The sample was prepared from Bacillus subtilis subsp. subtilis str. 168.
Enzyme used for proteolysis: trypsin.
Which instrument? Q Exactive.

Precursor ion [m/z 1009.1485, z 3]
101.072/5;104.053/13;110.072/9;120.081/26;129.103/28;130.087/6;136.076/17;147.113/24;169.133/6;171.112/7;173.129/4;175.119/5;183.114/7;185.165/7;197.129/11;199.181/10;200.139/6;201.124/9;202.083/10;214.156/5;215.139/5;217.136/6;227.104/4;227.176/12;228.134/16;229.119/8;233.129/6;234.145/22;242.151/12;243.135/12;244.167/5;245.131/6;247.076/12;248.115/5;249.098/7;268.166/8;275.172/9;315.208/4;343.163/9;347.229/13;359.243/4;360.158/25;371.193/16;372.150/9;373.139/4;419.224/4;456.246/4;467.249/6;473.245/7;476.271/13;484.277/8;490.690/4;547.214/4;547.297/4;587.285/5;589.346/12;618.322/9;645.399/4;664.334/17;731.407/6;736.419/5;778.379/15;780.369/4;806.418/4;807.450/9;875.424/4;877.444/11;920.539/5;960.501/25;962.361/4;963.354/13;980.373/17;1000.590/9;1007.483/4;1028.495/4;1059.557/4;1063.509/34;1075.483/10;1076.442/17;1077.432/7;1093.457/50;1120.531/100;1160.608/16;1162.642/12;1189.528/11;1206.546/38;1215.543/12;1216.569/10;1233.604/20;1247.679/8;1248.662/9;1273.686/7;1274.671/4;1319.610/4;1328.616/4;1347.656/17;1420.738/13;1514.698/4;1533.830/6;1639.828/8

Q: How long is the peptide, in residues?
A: Peptide length = 27 residues.

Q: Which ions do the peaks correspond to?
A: 147.113 is y1 +K | 234.145 is y2 +S | 347.229 is y3 +L | 476.271 is y4 +E | 664.334 is y6 +GM | 778.379 is y7 +N | 877.444 is y8 +V | 1063.509 is y10 +GE | 1120.531 is y11 +G | 1233.604 is y12 +L | 1347.656 is y13 +N | 980.373 is b8 | 490.690 is b8^2 | 1093.457 is b9 +L | 1206.546 is b10 +I | 129.103 is y1-H2O | 130.087 is y1-NH3 | 248.115 is b2-H2O | 249.098 is b2-NH3 | 962.361 is b8-H2O | 963.354 is b8-NH3 | 101.072 is a1 | 171.112 is internal LG | 173.129 is internal LS-CO | 183.114 is internal LS-H2O | 199.181 is internal LI-CO | 200.139 is internal LN-CO | 201.124 is internal LS | 215.139 is internal EL-CO | 217.136 is internal LM-CO | 227.176 is internal LI | 228.134 is internal LN | 229.119 is internal DL | 243.135 is internal EL | 245.131 is internal LM | 247.076 is internal MD | 343.163 is internal DLN | 360.158 is internal LMD | 456.246 is internal DLNL | 473.245 is internal ILMD | 104.053 is immonium M | 110.072 is immonium H | 120.081 is immonium F | 136.076 is immonium Y

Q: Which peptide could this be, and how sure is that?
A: QHDFSSYDLILMDLNLGGEVNGMELSK, firm

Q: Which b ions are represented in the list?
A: b8, b9 and b10.